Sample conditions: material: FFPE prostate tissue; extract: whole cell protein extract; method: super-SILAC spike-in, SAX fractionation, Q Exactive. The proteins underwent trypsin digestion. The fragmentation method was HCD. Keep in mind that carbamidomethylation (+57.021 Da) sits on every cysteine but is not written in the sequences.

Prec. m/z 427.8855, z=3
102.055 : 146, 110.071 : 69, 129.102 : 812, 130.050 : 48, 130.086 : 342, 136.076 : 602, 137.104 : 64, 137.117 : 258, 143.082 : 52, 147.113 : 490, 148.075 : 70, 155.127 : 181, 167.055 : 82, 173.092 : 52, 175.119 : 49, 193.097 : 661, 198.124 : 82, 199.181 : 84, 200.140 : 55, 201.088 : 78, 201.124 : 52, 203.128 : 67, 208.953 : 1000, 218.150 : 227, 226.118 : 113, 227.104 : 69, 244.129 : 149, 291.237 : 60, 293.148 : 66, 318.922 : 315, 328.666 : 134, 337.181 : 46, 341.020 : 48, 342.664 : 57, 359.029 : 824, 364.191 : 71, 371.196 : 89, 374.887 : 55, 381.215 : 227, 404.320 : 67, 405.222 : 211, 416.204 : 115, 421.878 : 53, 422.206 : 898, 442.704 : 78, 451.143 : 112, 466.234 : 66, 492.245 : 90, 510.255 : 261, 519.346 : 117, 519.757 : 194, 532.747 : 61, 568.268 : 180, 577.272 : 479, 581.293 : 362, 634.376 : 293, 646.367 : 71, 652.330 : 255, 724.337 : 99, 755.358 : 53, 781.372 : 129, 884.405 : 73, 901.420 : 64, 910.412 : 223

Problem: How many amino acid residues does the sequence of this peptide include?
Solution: 11 residues long.

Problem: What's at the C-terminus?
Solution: K, lysine.

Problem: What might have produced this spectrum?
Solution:
#1 KN[+0.9840]KEEAAEYAK (highly likely)

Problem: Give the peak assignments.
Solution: immonium E 102.055; y1-18 129.102; y1-17 130.086; immonium Y 136.076; int(AA) 143.082; y1 147.113; int(EA-28) 173.092; y2-18 200.140; int(EA) 201.088; y2-17 201.124; y2 218.150; b2-18 226.118; b2-17 227.104; b2 244.129; b6-17^2+ 342.664; y3-17 364.191; y3 381.215; prec-18^3+ 421.878; prec-17^3+ 422.206; b8-17^2+ 442.704; y4-18 492.245; y4 510.255; y9^2+ 519.757; b9^2+ 532.747; b10^2+ 568.268; y10^2+ 577.272; y5 581.293; y6 652.330; b7-17 755.358; y7 781.372; b8-17 884.405; b8 901.420; y8 910.412

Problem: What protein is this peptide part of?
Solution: Small ribosomal subunit protein eS6 (RPS6, P62753), residues 201 to 211.

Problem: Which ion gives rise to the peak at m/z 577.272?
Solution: The ion observed at m/z 577.272 is y10^2+. It represents the last 10 residues (NKEEAAEYAK), charge 2+.